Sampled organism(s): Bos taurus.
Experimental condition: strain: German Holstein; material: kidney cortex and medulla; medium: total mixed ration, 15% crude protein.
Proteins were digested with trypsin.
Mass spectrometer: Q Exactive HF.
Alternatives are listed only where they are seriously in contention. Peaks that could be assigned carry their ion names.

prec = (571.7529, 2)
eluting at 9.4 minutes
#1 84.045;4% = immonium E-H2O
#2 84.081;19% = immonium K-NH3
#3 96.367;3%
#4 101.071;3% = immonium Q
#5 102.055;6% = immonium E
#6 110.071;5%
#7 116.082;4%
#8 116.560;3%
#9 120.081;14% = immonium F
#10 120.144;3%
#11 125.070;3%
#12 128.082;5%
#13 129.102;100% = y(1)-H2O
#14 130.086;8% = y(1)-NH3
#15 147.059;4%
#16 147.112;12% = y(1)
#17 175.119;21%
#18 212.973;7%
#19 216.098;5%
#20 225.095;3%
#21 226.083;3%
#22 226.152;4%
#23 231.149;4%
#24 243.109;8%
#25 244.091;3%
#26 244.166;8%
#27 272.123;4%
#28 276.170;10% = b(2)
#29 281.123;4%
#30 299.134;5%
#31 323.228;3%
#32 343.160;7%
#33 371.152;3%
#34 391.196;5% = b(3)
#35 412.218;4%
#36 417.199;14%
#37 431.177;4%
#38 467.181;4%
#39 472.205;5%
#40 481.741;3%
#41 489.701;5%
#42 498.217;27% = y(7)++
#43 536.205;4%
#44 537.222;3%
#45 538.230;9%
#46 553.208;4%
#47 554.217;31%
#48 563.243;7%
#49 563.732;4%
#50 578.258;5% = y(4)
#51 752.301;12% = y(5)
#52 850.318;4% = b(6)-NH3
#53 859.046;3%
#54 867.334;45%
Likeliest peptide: FKDC[Propionamide]C[Propionamide]QEK
ID confidence: 0.99
Modified residues: propionamide on C4 and propionamide on C5; Formula: C47H75N13O16S2; Error: +1.4 ppm; Bond coverage: 5 of 7